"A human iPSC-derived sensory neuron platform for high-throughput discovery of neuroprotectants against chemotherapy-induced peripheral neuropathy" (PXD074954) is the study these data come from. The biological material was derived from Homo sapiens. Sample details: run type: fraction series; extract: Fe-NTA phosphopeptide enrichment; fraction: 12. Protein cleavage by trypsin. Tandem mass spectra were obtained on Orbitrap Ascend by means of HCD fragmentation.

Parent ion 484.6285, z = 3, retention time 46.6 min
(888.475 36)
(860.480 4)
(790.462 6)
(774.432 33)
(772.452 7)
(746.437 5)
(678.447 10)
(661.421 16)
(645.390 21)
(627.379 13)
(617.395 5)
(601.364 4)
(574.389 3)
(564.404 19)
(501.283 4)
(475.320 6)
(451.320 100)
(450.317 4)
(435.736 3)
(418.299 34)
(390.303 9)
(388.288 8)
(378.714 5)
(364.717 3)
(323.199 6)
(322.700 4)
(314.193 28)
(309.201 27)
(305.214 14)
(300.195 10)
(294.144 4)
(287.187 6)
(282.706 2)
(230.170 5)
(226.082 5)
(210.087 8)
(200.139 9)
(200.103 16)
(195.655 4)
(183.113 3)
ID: [TMTpro]-AVDSPNIK[TMTpro]
Assignment confidence: high, 90%
Other contenders: -
Elemental formula: C52[13C]14H112N12[15N]4O19; Calculated mass: 1450.8641 Da; Cleavages seen: 4 of 7; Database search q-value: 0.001; From protein: ATP-dependent RNA helicase DHX30 (DHX30, Q7L2E3); Protein positions: 839-846; Protein's organism: Homo sapiens; Neutral mass: 1450.864 Da; Residues the ladder does not order: A1-V2, D3-P5
Peak labels:
y1 451.320
y2 564.404
y2++ 282.706
y3 678.447
b2 475.320
b5 774.432
b6 888.475
y3-NH3 661.421
a5 746.437
a6 860.480
tag ion 305.214